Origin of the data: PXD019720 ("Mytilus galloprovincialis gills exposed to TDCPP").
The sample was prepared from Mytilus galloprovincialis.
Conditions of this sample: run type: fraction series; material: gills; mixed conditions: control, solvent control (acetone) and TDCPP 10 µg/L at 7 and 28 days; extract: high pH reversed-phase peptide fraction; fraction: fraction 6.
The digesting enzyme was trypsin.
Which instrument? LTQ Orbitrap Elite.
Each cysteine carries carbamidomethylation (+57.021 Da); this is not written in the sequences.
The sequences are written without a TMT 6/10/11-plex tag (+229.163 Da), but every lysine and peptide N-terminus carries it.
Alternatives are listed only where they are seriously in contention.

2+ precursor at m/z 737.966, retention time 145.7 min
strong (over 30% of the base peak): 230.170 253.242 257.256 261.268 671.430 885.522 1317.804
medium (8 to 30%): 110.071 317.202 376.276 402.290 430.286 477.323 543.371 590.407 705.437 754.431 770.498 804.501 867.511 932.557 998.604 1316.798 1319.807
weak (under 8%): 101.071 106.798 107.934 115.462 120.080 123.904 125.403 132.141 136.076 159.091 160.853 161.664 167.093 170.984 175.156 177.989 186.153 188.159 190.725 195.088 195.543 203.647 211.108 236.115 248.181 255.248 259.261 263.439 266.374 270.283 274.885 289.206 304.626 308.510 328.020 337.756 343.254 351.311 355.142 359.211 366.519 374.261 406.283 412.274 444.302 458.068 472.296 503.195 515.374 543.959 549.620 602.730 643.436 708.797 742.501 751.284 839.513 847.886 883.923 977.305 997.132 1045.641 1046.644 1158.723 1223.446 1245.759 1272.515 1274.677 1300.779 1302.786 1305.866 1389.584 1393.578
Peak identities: 376.276 (y1+), 477.323 (y2+), 590.407 (y3+), 705.437 (y4+), 804.501 (y5+), 932.557 (y6+), 1045.641 (y7+), 1158.723 (y8+), 317.202 (b1+), 430.286 (b2+), 543.371 (b3+), 671.430 (b4+), 770.498 (b5+), 885.522 (b6+), 998.604 (b7+), 412.274 (b2-H2O+), 867.511 (b6-H2O+), 289.206 (a1+), 402.290 (a2+), 515.374 (a3+), 643.436 (a4+), 742.501 (a5+), 101.071 (immonium Q), 230.170 (intact tag), 1046.644 (y7+ isotope)
Match: SLLQVDLTK [0.98]
PTMs: only the fixed ones
Elemental formula: C61[13C]8H121N13[15N]2O19
Calculated monoisotopic mass: 1473.9172 Da
Intensity explained: 40%
Cleavages seen: 8 of 8
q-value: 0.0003
Precursor neutral mass: 1473.917 Da
Stretches of unproven order: none